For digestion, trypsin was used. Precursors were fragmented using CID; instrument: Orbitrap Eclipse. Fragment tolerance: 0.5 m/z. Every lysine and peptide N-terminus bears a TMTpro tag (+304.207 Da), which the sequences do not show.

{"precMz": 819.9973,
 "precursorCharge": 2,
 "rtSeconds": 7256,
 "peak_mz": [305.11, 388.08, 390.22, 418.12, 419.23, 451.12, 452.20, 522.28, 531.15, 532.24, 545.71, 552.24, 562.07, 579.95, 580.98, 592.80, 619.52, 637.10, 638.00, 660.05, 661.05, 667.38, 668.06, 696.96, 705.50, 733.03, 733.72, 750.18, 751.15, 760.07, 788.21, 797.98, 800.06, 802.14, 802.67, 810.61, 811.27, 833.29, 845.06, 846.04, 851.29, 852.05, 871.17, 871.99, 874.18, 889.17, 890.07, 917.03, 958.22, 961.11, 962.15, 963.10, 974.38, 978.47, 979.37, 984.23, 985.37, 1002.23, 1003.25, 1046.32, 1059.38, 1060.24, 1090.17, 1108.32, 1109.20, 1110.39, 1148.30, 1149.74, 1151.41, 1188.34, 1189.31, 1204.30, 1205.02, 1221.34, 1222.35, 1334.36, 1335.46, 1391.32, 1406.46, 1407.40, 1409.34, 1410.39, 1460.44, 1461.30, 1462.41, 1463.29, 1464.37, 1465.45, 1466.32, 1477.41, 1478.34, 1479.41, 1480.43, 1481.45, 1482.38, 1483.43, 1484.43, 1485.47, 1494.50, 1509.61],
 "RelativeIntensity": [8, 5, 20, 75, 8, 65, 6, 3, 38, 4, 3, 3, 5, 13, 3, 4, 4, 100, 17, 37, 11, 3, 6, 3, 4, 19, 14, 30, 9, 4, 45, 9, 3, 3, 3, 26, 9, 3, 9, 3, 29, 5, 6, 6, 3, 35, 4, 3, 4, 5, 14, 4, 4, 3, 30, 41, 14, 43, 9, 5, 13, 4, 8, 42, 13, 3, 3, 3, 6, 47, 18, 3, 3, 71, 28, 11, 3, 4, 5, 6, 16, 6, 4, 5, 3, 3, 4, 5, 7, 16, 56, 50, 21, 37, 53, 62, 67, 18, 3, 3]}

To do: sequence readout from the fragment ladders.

Precursor m/z = 819.9973, charge = 2+, neutral mass = 1637.980 Da.

y series (read from the C-terminus; start 19.018, water plus a proton):
y1 451.12: +432.10 = K(+304.21)
y2 579.95: +128.83 = E
y3 637.10: +57.15 = G
y4 750.18: +113.08 = L/I
y5 851.29: +101.11 = T
y6 979.37: +128.08 = Q
y7 1108.32: +128.95 = E
y8 1221.34: +113.02 = L/I
Gap from the last y ion to MH+: 417.65 = L/I with the terminal +304.21

We read the b series from the N-terminus, starting from a proton (1.007):
b1 418.12: +417.11 = L/I with the terminal +304.21
b2 531.15: +113.03 = L/I
b3 660.05: +128.90 = E
b4 788.21: +128.16 = Q
b5 889.17: +100.96 = T
b6 1002.23: +113.06 = L/I
b7 1059.38: +57.15 = G
b8 1188.34: +128.96 = E
From the last b ion to the whole peptide (MH+, less water): 432.64 = K(+304.21)

The assignment is IIEQTIGEK, and calculation gives its mass as 1637.985 Da. The steps do not tell L from I, so the letters chosen there are not shown by the ladders.

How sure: 99%
Fragment annotation: 451.12 [y1], 579.95 [y2], 637.10 [y3], 750.18 [y4], 851.29 [y5], 979.37 [y6], 1108.32 [y7], 1221.34 [y8], 418.12 [b1], 531.15 [b2], 660.05 [b3], 788.21 [b4], 889.17 [b5], 1002.23 [b6], 1059.38 [b7], 1188.34 [b8], 562.07 [y2-H2O], 733.03 [y4-NH3], 833.29 [y5-H2O], 962.15 [y6-NH3], 871.17 [b5-H2O], 390.22 [a1], 974.38 [a6], 810.61 [p-H2O 2+], 419.23 [b1 isotope], 452.20 [y1 isotope], 532.24 [b2 isotope], 580.98 [y2 isotope], 638.00 [y3 isotope], 661.05 [b3 isotope], 751.15 [y4 isotope], 890.07 [b5 isotope], 963.10 [y6-NH3 isotope], 1003.25 [b6 isotope], 1060.24 [b7 isotope], 1109.20 [y7 isotope], 1189.31 [b8 isotope], 1222.35 [y8 isotope]